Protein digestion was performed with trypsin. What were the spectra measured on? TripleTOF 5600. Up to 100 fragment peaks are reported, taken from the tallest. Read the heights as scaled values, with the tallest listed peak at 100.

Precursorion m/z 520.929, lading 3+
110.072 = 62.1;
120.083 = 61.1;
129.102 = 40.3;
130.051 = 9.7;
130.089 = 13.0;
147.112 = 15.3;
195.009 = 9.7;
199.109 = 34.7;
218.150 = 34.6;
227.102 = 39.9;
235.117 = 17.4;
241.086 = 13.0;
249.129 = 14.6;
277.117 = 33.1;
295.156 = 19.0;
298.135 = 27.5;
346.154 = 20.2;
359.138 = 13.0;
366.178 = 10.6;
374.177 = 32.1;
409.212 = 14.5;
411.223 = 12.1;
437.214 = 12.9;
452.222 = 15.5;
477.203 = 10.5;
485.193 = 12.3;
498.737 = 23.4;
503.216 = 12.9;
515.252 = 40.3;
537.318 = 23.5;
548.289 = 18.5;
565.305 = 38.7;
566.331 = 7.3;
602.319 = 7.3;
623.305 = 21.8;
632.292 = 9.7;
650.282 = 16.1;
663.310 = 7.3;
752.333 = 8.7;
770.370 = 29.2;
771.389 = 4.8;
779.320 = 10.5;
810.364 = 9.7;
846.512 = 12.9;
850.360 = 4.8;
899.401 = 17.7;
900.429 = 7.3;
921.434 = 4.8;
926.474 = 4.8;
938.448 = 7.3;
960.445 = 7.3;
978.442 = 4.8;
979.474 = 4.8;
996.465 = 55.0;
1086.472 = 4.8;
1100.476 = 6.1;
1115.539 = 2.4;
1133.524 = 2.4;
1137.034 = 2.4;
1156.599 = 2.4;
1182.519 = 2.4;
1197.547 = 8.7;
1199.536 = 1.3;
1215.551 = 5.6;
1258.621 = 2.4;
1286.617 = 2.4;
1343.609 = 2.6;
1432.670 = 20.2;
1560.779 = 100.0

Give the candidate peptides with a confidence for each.
KADIHPEFFEEAK [0.99]

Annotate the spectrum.
147.112,y1
218.150,y2
623.305,y5
770.370,y6
899.401,y7
996.465,y8
498.737,y8++
1133.524,y9
1432.670,y12
565.305,b5
1343.609,b11
129.102,y1-H2O
130.089,y1-NH3
978.442,y8-H2O
298.135,b3-NH3
411.223,b4-NH3
548.289,b5-NH3
921.434,b8-NH3
1197.547,b10-NH3
663.310,b11-H2O++
515.252,parent-NH3+++
199.109,PE-CO internal
227.102,PE internal
235.117,HP internal
277.117,EF internal
366.178,DIH internal
437.214,ADIH internal
650.282,PEFFE internal
779.320,PEFFEE internal
110.072,Imm-H
120.083,Imm-F

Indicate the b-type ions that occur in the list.
b5 and b11.

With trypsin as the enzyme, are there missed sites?
The missed-cleavage count is 1, with no cut after K1.

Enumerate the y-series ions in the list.
y1, y2, y5, y6, y7, y8, y9 and y12.